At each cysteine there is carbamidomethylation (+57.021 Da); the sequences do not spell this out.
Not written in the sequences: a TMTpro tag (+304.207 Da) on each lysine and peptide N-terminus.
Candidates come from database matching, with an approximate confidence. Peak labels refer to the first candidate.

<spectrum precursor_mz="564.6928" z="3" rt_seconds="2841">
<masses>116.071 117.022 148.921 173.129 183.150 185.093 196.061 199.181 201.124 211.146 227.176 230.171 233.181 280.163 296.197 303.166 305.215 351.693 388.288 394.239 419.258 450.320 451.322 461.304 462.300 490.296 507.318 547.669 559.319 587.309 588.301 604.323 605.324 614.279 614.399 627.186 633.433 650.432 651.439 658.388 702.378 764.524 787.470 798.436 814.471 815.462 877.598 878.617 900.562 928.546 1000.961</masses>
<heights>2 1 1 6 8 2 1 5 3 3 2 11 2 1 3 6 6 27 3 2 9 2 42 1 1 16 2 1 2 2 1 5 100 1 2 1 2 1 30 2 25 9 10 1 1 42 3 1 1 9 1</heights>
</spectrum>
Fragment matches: int(IS-CO) (173.13), int(PI-CO) (183.15), int(IL-CO) (199.18), int(IS) (201.12), int(PI) (211.15), int(IL) (227.18), tag ion (305.22), b1 (419.26), y1 (451.32), a2 (462.30), b2 (490.30), b3-H2O (587.31), b3-NH3 (588.30), b3 (605.32), y3-H2O (633.43), y3 (651.44), b4 (702.38), y4 (764.52), a5 (787.47), b5-NH3 (798.44), b5 (815.46), b6 (928.55)
Plausible peptides:
  NADPILISLK: 99%
PTMs: only the fixed ones
Precursor mass error: +5.1 ppm
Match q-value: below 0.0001
Organism: Mus musculus
Precursor neutral mass: 1691.057 Da

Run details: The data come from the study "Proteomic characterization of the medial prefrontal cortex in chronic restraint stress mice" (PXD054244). The sample was prepared from Mus musculus. The sample was digested using trypsin. For these measurements the instrument was Orbitrap Fusion Lumos.